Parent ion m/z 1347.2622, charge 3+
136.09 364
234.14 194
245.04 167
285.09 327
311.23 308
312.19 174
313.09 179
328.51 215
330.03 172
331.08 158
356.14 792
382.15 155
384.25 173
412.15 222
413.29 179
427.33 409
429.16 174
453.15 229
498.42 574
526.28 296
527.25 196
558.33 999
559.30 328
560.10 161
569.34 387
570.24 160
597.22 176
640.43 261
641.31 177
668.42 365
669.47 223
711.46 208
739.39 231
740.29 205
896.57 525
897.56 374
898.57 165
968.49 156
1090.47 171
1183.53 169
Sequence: none found
Observed mass: 4038.765 Da

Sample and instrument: Taxonomy: Mus musculus. MS used: Orbitrap Fusion Lumos. Fragment m/z values are accurate only to about 0.5.